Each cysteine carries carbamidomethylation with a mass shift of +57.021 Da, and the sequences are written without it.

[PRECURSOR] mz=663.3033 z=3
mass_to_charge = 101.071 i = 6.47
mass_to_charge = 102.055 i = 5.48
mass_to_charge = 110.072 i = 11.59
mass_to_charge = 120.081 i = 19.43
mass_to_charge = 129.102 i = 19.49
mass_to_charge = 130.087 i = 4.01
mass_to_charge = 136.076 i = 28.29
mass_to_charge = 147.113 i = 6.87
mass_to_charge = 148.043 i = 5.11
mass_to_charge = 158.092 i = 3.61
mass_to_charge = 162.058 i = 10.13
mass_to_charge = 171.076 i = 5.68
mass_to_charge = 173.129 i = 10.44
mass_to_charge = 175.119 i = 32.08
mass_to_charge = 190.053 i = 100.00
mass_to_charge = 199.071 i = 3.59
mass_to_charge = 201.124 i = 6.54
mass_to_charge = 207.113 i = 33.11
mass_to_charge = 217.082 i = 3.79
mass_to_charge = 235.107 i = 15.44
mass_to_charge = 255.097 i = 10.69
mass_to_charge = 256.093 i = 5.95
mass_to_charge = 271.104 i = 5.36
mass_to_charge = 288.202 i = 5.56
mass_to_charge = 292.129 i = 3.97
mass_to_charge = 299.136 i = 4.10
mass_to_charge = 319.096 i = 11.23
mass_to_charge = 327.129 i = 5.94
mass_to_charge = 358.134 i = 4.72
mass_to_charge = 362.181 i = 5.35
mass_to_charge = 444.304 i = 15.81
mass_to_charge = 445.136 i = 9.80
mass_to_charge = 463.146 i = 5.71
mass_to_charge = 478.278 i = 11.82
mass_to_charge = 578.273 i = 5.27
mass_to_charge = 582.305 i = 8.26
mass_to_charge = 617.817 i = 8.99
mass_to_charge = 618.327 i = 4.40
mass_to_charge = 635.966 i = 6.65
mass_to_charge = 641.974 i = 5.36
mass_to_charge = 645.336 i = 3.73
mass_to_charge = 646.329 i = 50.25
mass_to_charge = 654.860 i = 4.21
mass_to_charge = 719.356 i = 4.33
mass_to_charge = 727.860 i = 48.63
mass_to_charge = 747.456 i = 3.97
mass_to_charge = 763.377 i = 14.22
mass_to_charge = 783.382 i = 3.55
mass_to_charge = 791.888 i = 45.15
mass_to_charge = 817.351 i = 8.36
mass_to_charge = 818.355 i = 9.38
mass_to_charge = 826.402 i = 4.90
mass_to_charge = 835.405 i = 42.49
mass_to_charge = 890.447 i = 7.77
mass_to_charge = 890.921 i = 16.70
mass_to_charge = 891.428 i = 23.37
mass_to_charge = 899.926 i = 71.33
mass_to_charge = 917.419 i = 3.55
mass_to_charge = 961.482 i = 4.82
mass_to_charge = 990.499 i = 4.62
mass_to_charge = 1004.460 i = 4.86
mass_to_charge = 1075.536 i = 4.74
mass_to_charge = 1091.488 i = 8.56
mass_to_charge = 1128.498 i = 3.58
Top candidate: [+42.0106]-M[+15.9949]ESGAYGAANAGGSFDLRR, 99%
Elemental formula: C82H126N26O30S
Intensity explained: 77%
Bond coverage: 10 of 18
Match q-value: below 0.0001
Peak labels:
imm. E: 102.055
imm. F: 120.081
imm. Y: 136.076
y1-NH3: 158.092
a1: 162.058
y1: 175.119
b1: 190.053
int. ES-H2O: 199.071
int. AY-CO: 207.113
int. ES: 217.082
int. AY: 235.107
b2-CH4SO: 255.097
int. GAY: 292.129
b2: 319.096
y3: 444.304
b4-H2O: 445.136
b4: 463.146
y11²⁺: 582.305
y12²⁺: 617.817
parent-CH4SO³⁺: 641.974
y13²⁺: 646.329
y14²⁺: 727.860
y15²⁺: 763.377
y16-NH3²⁺: 783.382
y16²⁺: 791.888
y17-H2O²⁺: 826.402
y17²⁺: 835.405
y8-NH3: 890.447
y18-H2O²⁺: 890.921
y18-H2O²⁺ isotope: 891.428
y18²⁺: 899.926
y9-NH3: 961.482
y10-NH3: 1075.536

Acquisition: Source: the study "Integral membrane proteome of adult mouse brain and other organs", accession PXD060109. The specimen is from Mus musculus. Proteins were cut into peptides with trypsin.